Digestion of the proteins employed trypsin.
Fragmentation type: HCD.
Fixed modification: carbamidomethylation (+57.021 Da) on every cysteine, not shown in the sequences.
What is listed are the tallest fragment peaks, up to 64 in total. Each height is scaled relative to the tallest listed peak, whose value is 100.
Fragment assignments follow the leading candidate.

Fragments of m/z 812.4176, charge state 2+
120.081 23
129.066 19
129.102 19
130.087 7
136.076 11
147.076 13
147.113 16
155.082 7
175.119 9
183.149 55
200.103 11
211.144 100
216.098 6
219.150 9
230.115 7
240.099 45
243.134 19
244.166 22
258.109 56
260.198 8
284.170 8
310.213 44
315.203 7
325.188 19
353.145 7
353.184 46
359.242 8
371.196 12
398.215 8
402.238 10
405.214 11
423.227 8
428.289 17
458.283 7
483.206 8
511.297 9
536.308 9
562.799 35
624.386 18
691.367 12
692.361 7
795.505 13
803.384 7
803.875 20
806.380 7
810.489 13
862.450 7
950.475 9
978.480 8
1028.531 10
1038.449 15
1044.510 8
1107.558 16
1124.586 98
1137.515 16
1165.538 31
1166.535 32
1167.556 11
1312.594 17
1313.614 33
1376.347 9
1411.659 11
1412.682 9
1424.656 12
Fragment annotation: 147.113: y1 +K, 284.170: y2 +H, 398.215: y3 +N, 511.297: y4 +L, 624.386: y5 +L, 810.489: y7 +SV, 1124.586: y10 +PGC, 562.799: y10^2, 258.109: b2 +EQ, 371.196: b3 +L, 129.102: y1-H2O, 130.087: y1-NH3, 1107.558: y10-NH3, 240.099: b2-H2O, 353.184: b3-H2O, 483.206: b4-NH3, 230.115: a2
Candidate peptides:
  EQLEPGCSVLLNHK, probability 0.99
Elemental formula: C69H114N20O23S; Intensity explained: 35%